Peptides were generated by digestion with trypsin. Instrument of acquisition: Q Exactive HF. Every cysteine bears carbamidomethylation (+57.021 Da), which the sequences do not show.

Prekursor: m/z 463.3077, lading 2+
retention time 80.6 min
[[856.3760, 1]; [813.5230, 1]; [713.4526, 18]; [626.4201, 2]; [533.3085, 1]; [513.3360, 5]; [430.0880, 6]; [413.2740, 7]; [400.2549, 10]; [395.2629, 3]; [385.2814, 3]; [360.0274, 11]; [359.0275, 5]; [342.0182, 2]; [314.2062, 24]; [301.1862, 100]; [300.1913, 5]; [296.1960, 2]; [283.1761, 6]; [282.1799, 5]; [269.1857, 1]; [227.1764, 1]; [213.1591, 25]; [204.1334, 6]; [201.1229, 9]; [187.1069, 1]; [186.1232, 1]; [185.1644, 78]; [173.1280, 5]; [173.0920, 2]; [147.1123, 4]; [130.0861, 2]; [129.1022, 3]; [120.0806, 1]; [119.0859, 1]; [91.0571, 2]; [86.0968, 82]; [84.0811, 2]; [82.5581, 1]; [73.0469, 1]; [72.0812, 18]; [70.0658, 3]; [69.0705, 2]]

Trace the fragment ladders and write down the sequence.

Precursor m/z = 463.3077, charge = 2+, neutral mass = 924.601 Da.

The y ions, taken from the C-terminus, build up from water plus a proton (19.018):
y1 147.1123: +128.0945 = K
y2 204.1334: +57.0211 = G
y3 301.1862: +97.0528 = P
y4 400.2549: +99.0687 = V
y5 513.3360: +113.0811 = L/I
y6 626.4201: +113.0841 = L/I
y7 713.4526: +87.0325 = S
Intact peptide (MH+) less the final y ion: 212.16 = tentatively L/I + V, order unknown

b series, N-terminal end first, starting from the mass of a proton (1.007):
b2 213.1591: +212.1518 = tentatively L/I + V, order unknown
b3 300.1913: +87.0322 = S
b4 413.2740: +113.0827 = L/I

Sequence with mass gaps: [212.1518 Da]SLLVPGK. L stands for leucine or isoleucine, which have the same mass.

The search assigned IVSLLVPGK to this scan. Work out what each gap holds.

The gap of 212.1518 is IV, calculated 212.152.
The peptide's calculated mass is 924.601 Da.

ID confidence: 0.99
Fragment matches: 147.1123 -> y1; 204.1334 -> y2; 301.1862 -> y3; 400.2549 -> y4; 513.3360 -> y5; 626.4201 -> y6; 713.4526 -> y7; 213.1591 -> b2; 300.1913 -> b3; 413.2740 -> b4; 129.1022 -> y1-H2O; 130.0861 -> y1-NH3; 186.1232 -> y2-H2O; 187.1069 -> y2-NH3; 283.1761 -> y3-H2O; 282.1799 -> b3-H2O; 395.2629 -> b4-H2O; 185.1644 -> a2; 385.2814 -> a4; 173.1280 -> internal SL-CO; 201.1229 -> internal SL; 227.1764 -> internal LL; 296.1960 -> internal SLL-H2O; 314.2062 -> internal SLL; 70.0658 -> Imm-P; 72.0812 -> Imm-V; 84.0811 -> Imm-K-NH3; 86.0968 -> Imm-L/I